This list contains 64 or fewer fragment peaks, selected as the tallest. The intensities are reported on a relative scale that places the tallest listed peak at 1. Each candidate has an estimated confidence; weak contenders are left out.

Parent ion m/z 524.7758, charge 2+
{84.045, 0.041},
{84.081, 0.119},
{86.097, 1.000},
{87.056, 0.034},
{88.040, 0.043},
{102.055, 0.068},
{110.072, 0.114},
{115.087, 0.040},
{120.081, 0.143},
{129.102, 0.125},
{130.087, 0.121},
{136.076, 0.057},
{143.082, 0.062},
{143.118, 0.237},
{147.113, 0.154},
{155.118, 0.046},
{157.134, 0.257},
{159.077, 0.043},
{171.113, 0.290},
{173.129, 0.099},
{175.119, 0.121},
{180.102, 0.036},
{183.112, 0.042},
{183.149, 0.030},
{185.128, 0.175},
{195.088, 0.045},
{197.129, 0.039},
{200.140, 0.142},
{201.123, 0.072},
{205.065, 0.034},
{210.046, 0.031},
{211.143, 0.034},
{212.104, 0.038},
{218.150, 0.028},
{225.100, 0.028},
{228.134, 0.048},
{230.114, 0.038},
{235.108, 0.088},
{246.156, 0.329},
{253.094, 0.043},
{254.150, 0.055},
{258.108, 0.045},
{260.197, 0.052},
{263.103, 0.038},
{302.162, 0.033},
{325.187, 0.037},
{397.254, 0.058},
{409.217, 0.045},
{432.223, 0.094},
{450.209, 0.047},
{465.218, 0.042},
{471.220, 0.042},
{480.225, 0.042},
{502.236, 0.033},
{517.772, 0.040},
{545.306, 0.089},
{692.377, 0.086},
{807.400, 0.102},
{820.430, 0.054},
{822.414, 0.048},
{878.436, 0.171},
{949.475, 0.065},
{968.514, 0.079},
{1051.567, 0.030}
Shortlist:
- VAADFIADAR (high, 99%)
Chemical formula: C46H73N13O15; Calculated monoisotopic mass: 1047.5349 Da; Precursor mass error: +2.0 ppm; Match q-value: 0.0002; Taxon: Caenorhabditis elegans; Order taken from the database: A7-D8
Fragment matches: 86.097 [L/I immonium], 88.040 [D immonium], 115.087 [AA-CO internal], 120.081 [F immonium], 143.082 [AA internal], 143.118 [a2], 157.134 [IA-CO internal], 171.113 [b2], 175.119 [y1], 185.128 [IA internal], 235.108 [DF-CO internal], 246.156 [y2], 258.108 [AAD internal], 263.103 [DF internal], 432.223 [y4], 545.306 [y5], 692.377 [y6], 807.400 [y7], 878.436 [y8], 949.475 [y9]

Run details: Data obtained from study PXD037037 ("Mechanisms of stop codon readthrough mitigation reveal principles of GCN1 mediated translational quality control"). Species in the dataset: Caenorhabditis elegans and Homo sapiens. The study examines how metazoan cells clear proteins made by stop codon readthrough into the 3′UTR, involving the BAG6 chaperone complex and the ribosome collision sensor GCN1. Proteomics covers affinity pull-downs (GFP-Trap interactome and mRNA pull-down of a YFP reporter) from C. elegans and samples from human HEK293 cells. Proteins were proteolysed with trypsin. The mass spectrometer used was Q Exactive HF, with HCD as the fragmentation method.